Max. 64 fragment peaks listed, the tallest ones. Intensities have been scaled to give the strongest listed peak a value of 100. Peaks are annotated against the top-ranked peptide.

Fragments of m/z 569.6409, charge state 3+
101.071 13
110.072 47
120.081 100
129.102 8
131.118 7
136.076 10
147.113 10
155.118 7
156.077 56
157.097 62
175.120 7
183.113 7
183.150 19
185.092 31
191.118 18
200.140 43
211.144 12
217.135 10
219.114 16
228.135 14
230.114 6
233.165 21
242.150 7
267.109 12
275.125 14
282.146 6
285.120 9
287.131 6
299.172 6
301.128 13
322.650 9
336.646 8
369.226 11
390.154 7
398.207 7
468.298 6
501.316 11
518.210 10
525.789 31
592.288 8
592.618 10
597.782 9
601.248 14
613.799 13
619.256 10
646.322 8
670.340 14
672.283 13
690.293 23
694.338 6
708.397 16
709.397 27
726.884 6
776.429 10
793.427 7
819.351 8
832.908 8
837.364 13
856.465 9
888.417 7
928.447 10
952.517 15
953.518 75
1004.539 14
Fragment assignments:
ion	m/z
imm F	120.081
y1-H2O	129.102
y1	147.113
a2	200.140
b2	228.135
b3-NH3	282.146
b3	299.172
y7	776.429
y9	1004.539
Peptide call: NIAFASVDLTNK(+57.02)ATGK
Confidence: 0.35
Also possible: none
Measured neutral mass: 1705.901 Da

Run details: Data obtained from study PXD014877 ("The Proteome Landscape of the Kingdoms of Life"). Automated in-StageTip (PreOmics iST) lysis, reduction and alkylation at 95 °C, trypsin/LysC digestion; eukaryotic peptides fractionated into 8 high-pH reversed-phase fractions; nanoLC on uPAC micropillar columns, label-free DDA on Q Exactive HF-X. The sample: organism: Gallus gallus; fraction: high-pH fraction 7. The peptides come from proteins digested with trypsin. Which fragmentation method? HCD.